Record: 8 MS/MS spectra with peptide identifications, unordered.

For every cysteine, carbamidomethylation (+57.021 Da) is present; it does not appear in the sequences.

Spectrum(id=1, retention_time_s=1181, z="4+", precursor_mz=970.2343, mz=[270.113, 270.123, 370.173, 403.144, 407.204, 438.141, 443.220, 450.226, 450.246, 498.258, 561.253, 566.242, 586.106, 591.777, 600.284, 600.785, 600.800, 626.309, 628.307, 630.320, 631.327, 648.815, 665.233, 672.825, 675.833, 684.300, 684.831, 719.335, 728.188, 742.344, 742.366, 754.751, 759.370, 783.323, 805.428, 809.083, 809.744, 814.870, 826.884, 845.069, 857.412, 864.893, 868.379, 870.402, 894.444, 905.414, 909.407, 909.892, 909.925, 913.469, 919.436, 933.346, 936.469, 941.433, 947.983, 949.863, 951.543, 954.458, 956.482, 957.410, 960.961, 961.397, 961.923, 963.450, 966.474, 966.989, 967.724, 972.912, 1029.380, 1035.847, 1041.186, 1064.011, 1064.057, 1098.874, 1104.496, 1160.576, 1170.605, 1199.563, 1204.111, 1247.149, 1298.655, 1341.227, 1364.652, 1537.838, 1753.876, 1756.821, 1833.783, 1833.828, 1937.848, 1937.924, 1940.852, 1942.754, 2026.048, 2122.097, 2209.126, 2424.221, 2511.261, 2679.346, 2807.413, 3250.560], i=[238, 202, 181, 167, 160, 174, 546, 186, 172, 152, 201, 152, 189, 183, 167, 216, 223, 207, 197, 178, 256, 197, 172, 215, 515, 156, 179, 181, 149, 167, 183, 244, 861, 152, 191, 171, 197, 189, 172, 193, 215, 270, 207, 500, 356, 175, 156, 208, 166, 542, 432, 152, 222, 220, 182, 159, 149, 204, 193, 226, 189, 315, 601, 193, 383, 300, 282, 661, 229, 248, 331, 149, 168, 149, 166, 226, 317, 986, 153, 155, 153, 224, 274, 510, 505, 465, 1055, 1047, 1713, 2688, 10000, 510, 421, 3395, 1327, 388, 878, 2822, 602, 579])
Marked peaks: 1537.838 (y16), 1753.876 (y18 +SE), 956.482 (y20 2+ +SA), 2122.097 (y22 +PL), 2209.126 (y23 +S), 2424.221 (y26 +SGA), 2511.261 (y27 +S), 2679.346 (y29 +PA), 2807.413 (y30 +Q), 936.469 (y30 3+), 630.320 (b6), 759.370 (b7 +E), 1199.563 (b11), 600.284 (b11 2+), 648.815 (b12 2+ +P), 1756.821 (b18), 947.983 (y20-NH3 2+), 1160.576 (y25-NH3 2+), 1204.111 (y26-NH3 2+), 742.344 (b7-NH3), 591.777 (b11-NH3 2+), 719.335 (b14-NH3 2+), 826.884 (b17-NH3 2+), 870.402 (b18-NH3 2+), 600.785 (b11 2+ 13C)
Candidates, best first:
  KANSTQEPSQQPASSGASPLSASEGPESPGSSRPAVAGLR, 0.90
Theoretical neutral mass: 3876.8838 Da
Mass error: +6.3 ppm
Bond coverage: 12 of 39
Protein: ENH1 (Pdlim5, Q2Q7P0)
Protein's organism: Mus musculus

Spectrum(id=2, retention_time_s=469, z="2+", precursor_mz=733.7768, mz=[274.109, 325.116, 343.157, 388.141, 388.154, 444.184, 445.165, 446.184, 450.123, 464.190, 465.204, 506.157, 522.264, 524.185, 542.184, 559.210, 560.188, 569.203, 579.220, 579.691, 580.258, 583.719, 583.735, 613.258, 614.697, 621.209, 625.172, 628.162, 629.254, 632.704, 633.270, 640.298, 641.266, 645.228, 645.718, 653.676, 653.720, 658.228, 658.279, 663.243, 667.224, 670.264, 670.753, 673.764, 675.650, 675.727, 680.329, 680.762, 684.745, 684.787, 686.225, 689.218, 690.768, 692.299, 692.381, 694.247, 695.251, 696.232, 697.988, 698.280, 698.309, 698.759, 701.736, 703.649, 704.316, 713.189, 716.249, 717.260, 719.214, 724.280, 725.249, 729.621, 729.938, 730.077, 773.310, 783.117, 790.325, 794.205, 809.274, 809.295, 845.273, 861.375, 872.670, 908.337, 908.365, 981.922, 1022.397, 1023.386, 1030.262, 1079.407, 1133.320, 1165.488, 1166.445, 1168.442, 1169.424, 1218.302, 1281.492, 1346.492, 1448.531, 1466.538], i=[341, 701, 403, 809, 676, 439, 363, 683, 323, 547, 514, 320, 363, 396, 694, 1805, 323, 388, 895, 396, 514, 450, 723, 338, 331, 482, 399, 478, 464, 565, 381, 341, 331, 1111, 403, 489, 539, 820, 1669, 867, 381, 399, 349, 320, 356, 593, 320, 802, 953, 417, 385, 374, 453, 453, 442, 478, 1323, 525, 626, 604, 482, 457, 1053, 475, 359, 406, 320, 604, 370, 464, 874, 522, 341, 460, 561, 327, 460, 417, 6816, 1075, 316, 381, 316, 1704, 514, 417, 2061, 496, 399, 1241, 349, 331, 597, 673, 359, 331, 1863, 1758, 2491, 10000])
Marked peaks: 464.190 (y3 +CER), 579.220 (y4 +D), 694.247 (y5 +D), 809.274 (y6 +D), 908.337 (y7 +V), 1022.397 (y8 +N), 1079.407 (y9 +G), 1166.445 (y10 +S), 583.719 (y10 2+), 388.141 (b5), 445.165 (b6 +G), 559.210 (b7 +N), 658.279 (b8 +V), 773.310 (b9 +D), 446.184 (y3-H2O), 542.184 (b7-NH3), 725.249 (p-NH3 2+), 1466.538 (p)
Candidates, best first:
  AGGDSGNVDDDCER, 0.99
Theoretical neutral mass: 1465.5376 Da
Mass error: +1.0 ppm
Bond coverage: 8 of 13
Protein: Ubiquitin carboxyl-terminal hydrolase 47 (Usp47, Q8BY87)
Protein's organism: Mus musculus

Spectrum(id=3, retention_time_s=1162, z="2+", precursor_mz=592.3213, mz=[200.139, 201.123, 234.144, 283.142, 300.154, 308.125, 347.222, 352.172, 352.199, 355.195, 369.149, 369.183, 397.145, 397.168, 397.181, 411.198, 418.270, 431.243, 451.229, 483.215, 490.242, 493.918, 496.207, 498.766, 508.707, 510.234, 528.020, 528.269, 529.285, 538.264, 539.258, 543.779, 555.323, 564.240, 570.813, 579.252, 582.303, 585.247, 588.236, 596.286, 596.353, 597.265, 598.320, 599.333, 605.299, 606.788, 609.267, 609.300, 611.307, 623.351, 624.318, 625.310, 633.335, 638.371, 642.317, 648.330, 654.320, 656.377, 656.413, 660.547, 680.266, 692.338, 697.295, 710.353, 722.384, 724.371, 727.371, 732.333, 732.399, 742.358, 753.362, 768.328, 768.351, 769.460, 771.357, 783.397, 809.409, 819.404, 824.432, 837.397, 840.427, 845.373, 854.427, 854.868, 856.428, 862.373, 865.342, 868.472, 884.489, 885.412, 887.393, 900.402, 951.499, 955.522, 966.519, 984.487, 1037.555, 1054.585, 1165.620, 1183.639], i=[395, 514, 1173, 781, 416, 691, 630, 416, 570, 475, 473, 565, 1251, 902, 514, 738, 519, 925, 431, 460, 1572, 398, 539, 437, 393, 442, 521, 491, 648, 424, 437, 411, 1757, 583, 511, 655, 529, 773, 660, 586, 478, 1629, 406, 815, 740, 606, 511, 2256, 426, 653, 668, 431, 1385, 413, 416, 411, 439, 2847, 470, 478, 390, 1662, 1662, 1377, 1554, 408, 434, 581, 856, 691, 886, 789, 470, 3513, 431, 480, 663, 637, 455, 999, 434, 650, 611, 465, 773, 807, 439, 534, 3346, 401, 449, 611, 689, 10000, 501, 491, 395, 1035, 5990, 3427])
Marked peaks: 234.144 (y2 +SK), 418.270 (y4 +AL), 555.323 (y5 +H), 656.377 (y6 +T), 769.460 (y7 +I), 884.489 (y8 +D), 955.522 (y9 +A), 1054.585 (y10 +V), 300.154 (b3 +EVA), 528.269 (b5 +DI), 837.397 (b8 +THA), 638.371 (y6-H2O), 1037.555 (y10-NH3), 397.168 (b4-H2O), 611.307 (b6-H2O), 819.404 (b8-H2O), 201.123 (a2), 1183.639 (p), 352.199 (internal ITH)
Candidates, best first:
  EVADITHALSK, 0.99
Theoretical neutral mass: 1182.6245 Da
Mass error: +3.0 ppm
Bond coverage: 9 of 10
Protein: Rab3 GTPase-activating protein catalytic subunit (Rab3gap1, Q80UJ7)
Protein's organism: Mus musculus

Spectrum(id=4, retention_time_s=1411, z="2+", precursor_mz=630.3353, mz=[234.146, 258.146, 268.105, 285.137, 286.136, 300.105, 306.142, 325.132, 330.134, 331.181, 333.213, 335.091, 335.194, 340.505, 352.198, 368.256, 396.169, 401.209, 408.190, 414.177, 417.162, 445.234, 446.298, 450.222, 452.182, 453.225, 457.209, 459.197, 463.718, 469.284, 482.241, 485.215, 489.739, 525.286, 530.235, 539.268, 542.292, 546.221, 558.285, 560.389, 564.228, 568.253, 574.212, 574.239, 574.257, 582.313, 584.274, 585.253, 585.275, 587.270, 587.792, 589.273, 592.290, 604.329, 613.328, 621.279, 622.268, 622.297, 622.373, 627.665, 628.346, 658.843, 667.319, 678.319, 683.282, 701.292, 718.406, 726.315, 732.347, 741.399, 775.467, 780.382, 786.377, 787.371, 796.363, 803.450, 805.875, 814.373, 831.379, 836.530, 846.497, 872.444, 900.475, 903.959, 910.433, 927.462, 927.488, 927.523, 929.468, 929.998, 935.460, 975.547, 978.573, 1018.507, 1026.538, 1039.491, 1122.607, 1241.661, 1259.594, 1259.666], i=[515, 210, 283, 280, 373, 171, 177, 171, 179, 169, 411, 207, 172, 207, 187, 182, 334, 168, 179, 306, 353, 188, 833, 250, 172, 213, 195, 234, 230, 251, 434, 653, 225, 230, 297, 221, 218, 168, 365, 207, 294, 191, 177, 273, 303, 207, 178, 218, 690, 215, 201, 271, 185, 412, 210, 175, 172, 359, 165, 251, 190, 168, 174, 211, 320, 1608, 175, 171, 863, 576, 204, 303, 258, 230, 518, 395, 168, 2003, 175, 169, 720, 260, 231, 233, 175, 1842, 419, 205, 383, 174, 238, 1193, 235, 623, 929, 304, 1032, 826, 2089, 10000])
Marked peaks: 234.146 (y2 +SK), 333.213 (y3 +V), 446.298 (y4 +L), 775.467 (y7 +TDI), 846.497 (y8 +A), 975.547 (y9 +E), 1122.607 (y10 +F), 285.137 (b2 +HF), 414.177 (b3 +E), 485.215 (b4 +A), 701.292 (b6 +TD), 814.373 (b7 +I), 927.462 (b8 +L), 1026.538 (b9 +V), 396.169 (b3-H2O), 568.253 (b5-H2O), 683.282 (b6-H2O), 796.363 (b7-H2O), 786.377 (a7), 1259.666 (p), 417.162 (internal EATD)
Candidates, best first:
  HFEATDILVSK, 0.99
Theoretical neutral mass: 1258.6558 Da
Mass error: +0.2 ppm
Bond coverage: 8 of 10
Protein: Eukaryotic translation initiation factor 5B (Eif5b, Q05D44)
Protein's organism: Mus musculus

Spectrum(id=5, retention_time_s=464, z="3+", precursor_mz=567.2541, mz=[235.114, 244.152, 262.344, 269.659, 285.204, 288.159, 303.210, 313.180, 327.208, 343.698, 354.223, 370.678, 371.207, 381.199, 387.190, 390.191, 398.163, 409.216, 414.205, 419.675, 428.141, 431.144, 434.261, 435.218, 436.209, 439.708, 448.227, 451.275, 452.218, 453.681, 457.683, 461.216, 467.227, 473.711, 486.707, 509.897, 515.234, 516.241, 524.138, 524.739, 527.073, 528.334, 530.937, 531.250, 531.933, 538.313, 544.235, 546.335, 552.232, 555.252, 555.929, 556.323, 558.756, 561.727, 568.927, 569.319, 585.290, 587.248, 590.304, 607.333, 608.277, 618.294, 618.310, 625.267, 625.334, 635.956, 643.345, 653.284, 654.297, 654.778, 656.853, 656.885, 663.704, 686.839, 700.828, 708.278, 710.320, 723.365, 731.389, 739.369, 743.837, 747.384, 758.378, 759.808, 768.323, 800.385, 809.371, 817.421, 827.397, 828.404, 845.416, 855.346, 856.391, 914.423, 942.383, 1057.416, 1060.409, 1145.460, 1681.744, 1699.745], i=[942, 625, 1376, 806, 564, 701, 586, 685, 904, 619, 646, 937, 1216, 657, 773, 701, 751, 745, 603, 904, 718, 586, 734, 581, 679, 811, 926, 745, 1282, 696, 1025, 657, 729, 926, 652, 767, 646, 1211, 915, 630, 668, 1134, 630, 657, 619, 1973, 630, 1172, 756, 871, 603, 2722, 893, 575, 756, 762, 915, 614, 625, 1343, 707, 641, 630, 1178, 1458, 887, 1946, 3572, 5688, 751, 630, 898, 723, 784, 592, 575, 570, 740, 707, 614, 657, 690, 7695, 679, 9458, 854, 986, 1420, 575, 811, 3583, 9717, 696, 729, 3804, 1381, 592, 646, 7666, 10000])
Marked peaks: 653.284 (y5), 768.323 (y6 +D), 855.346 (y7 +S), 942.383 (y8 +S), 1057.416 (y9 +D), 708.278 (y13 2+), 285.204 (b2 +RK), 556.323 (b5 +PSS), 643.345 (b6 +S), 758.378 (b7 +D), 845.416 (b8 +S), 625.267 (b12 2+), 451.275 (b4-H2O), 538.313 (b5-H2O), 269.659 (b5-H2O 2+), 625.334 (b6-H2O), 313.180 (b6-H2O 2+), 827.397 (b8-H2O), 414.205 (b8-H2O 2+), 914.423 (b9-H2O), 515.234 (b10-H2O 2+), 558.756 (b11-H2O 2+), 817.421 (a8), 1699.745 (p)
Candidates, best first:
  RKPSSSDSSDSDFER, 0.99
Theoretical neutral mass: 1698.7445 Da
Mass error: -2.4 ppm
Bond coverage: 8 of 14
Protein: DNA topoisomerase 2-alpha (Top2a, Q01320)
Protein's organism: Mus musculus

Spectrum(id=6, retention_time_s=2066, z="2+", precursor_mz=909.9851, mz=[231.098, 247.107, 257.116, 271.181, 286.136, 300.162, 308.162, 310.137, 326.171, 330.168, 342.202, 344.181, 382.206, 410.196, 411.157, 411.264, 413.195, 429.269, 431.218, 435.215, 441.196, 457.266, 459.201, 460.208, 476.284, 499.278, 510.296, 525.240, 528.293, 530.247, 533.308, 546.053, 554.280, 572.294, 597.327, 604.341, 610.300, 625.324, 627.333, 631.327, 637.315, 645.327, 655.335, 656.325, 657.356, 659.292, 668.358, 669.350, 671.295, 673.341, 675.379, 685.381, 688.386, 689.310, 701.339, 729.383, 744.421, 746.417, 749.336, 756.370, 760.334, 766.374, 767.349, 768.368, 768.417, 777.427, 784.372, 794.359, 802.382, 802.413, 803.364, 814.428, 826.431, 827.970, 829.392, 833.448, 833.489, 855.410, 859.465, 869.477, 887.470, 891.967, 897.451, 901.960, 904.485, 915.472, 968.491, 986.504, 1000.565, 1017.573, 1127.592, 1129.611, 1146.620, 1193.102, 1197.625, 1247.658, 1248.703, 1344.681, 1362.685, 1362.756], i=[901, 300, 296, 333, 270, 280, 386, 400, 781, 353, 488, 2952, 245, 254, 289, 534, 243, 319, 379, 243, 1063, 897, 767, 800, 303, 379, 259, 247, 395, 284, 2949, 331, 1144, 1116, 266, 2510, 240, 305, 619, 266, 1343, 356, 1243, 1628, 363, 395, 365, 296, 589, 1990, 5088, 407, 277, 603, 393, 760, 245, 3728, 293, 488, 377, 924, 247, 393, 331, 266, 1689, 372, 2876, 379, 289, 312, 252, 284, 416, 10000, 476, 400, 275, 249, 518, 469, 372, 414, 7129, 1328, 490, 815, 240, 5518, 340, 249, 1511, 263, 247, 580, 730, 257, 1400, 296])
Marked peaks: 476.284 (y4), 533.308 (y5 +G), 604.341 (y6 +A), 675.379 (y7 +A), 746.417 (y8 +A), 833.448 (y9 +S), 904.485 (y10 +A), 1017.573 (y11 +L), 1146.620 (y12 +E), 1247.658 (y13 +T), 1362.685 (y14 +D), 231.098 (b2 +ET), 344.181 (b3 +L), 457.266 (b4 +L), 572.294 (b5 +D), 673.341 (b6 +T), 802.382 (b7 +E), 915.472 (b8 +L), 986.504 (b9 +A), 729.383 (y8-NH3), 1344.681 (y14-H2O), 326.171 (b3-H2O), 554.280 (b5-H2O), 655.335 (b6-H2O), 784.372 (b7-H2O), 897.451 (b8-H2O), 968.491 (b9-H2O), 429.269 (a4), 887.470 (a8), 330.168 (internal LDT), 342.202 (internal LLD)
Candidates, best first:
  ETLLDTELASAAAGTSLR, 0.99
Theoretical neutral mass: 1817.9371 Da
Mass error: +10.2 ppm
Bond coverage: 13 of 17
Protein: FK506-binding protein 15 (Fkbp15, Q6P9Q6)
Protein's organism: Mus musculus

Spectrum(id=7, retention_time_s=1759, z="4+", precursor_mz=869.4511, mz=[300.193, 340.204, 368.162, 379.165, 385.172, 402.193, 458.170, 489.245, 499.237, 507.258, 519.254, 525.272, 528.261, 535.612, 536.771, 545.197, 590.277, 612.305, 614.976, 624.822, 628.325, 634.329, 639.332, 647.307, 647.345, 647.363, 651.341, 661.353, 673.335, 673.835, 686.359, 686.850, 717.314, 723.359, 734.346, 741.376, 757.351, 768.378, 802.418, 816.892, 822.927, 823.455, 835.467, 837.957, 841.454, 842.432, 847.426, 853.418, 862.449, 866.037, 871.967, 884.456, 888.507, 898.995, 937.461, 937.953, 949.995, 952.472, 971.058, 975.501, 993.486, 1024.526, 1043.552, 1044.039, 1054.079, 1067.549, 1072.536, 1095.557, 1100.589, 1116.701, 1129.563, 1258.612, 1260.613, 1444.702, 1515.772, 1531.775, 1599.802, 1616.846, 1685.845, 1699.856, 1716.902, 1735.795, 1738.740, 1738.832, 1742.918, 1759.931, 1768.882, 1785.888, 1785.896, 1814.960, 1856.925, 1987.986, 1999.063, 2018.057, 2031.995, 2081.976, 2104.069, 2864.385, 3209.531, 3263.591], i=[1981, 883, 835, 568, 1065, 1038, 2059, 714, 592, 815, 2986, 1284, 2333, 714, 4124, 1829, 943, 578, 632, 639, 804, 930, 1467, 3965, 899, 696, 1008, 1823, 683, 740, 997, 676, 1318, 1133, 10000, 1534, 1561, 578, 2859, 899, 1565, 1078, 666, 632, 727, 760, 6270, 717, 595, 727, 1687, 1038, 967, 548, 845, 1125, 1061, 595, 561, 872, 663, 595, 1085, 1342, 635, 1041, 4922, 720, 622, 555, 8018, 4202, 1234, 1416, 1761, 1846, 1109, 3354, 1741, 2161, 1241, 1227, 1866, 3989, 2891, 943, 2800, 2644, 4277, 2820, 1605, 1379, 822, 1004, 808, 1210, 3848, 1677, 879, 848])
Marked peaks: 519.254 (y4), 647.307 (y5 +Q), 734.346 (y6 +S), 847.426 (y7 +L), 975.501 (y8 +Q), 1072.536 (y9 +P), 536.771 (y9 2+), 1129.563 (y10 +G), 1258.612 (y11 +E), 686.359 (y12 2+ +L), 300.193 (b3 +VLS), 757.351 (b7), 1095.557 (b10 +PQL), 822.927 (b16 2+), 1814.960 (b18 +VA), 2104.069 (b21 +TTS), 717.314 (y6-NH3), 528.261 (y9-NH3 2+), 898.995 (b18-H2O 2+), 949.995 (b19-NH3 2+), 1999.063 (b20-H2O), 1043.552 (b21-H2O 2+), 1044.039 (b21-NH3 2+), 1100.589 (b22-NH3 2+), 385.172 (internal SPAE), 458.170 (internal PAEC), 499.237 (internal CPQL)
Candidates, best first:
  VLSPAECPQLRPPGAAVATTSLEGPQLSQESQR, 0.90
Theoretical neutral mass: 3473.7573 Da
Mass error: +5.2 ppm
Bond coverage: 14 of 32
Protein: KN motif and ankyrin repeat domain-containing protein 2 (Kank2, Q8BX02)
Protein's organism: Mus musculus

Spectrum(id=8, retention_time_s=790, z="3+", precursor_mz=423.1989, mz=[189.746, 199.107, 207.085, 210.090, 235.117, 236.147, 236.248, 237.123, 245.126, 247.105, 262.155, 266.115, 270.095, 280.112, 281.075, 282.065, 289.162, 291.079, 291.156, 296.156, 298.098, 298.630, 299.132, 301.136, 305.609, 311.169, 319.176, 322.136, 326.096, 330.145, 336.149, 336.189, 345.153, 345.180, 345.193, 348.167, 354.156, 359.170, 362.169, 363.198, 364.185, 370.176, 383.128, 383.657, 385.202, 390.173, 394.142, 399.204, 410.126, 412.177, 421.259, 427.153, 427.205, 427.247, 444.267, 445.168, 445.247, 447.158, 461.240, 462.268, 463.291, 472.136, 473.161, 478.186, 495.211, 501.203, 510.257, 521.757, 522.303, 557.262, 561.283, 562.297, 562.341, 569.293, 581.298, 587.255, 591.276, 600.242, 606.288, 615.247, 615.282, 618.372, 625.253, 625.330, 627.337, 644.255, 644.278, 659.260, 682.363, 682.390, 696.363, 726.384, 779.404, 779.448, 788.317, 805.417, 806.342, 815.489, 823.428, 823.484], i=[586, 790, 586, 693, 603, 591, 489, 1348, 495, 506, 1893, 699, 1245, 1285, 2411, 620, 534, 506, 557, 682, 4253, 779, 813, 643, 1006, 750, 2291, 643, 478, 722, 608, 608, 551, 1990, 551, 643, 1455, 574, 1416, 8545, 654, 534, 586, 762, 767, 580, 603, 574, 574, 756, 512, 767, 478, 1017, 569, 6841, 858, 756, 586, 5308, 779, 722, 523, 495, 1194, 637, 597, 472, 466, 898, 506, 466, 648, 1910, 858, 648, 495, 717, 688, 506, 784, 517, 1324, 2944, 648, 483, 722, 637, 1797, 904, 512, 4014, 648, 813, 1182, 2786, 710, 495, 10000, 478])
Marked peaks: 262.155 (y2 +SR), 363.198 (y3 +T), 462.268 (y4 +V), 625.330 (y5 +Y), 726.384 (y6 +T), 823.428 (y7 +P), 445.168 (b3 +FCH), 322.136 (b5 2+ +PT), 806.342 (b6 +Y), 245.126 (y2-NH3), 345.193 (y3-H2O), 445.247 (y4-NH3), 805.417 (y7-H2O), 427.153 (b3-H2O), 625.253 (b5-H2O), 788.317 (b6-H2O), 280.112 (a2), 199.107 (internal PT), 298.098 (internal CH), 362.169 (internal PTY), 364.185 (internal TYV), 461.240 (internal PTYV)
Candidates, best first:
  FCHPTYVTSR, 0.99
Theoretical neutral mass: 1266.5815 Da
Mass error: -5.3 ppm
Bond coverage: 6 of 9
Protein: Keratin-associated protein (Krtap13-22, Q9D6S9)
Protein's organism: Mus musculus

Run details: Derived from Mus musculus. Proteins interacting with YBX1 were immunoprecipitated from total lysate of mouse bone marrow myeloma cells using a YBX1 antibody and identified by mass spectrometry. The sample: material: bone marrow myeloma cells; treatment: immunoprecipitation with anti-YBX1 antibody; extract: YBX1 immunoprecipitate, in-gel trypsin digest. Digest: trypsin. Acquired on Q Exactive HF with CID.